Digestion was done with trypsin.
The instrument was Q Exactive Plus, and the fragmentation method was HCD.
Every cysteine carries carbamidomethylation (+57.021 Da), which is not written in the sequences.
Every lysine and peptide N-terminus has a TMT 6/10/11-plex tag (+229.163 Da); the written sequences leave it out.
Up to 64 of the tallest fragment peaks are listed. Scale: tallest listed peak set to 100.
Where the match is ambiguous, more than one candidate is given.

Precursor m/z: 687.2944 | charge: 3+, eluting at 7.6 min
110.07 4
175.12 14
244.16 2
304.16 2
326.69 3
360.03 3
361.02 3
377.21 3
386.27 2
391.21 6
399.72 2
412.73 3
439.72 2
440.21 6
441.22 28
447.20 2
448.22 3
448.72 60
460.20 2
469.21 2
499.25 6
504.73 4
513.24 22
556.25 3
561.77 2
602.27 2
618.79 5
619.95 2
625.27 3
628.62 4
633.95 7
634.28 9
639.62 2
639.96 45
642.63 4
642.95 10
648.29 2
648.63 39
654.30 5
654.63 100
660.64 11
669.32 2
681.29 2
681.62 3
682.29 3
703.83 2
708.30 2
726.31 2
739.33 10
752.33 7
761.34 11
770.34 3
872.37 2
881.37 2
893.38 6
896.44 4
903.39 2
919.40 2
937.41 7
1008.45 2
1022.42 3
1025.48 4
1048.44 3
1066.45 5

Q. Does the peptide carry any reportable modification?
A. Yes. Mods: phosphorylation on S10.

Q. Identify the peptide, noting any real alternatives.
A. REHEDEPNTS[+79.9663]DHER
P(correct): 98%

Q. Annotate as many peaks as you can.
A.
  175.12 y1
  304.16 y2
  441.22 y3
  556.25 y4
  386.27 b1
  326.69 b3(2+)
  391.21 b4(2+)
  896.44 b5
  448.72 b5(2+)
  1025.48 b6
  513.24 b6(2+)
  561.77 b7(2+)
  618.79 b8(2+)
  669.32 b9(2+)
  625.27 y5-98
  726.31 y6-98
  937.41 y8-98
  469.21 y8-98(2+)
  1066.45 y9-98
  439.72 b5-18(2+)
  440.21 b5-17(2+)
  1008.45 b6-17
  504.73 b6-17(2+)
  703.83 b10-98(2+)
  761.34 b11-98(2+)
  654.63 parent-98(3+)
  681.29 parent-18(3+)
  681.62 parent-17(3+)
  110.07 immonium H

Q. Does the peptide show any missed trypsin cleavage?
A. Yes, 1; the enzyme did not cut after R1.

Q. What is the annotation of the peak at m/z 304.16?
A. For m/z 304.16, the assignment is y2: the last 2 residues (ER), charge 1+.

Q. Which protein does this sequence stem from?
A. Si:ch73-37h15.2 (ttf1.6, F1Q786), residues 127 to 140.

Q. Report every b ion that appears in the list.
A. b1, b3, b4, b5, b6, b7, b8 and b9.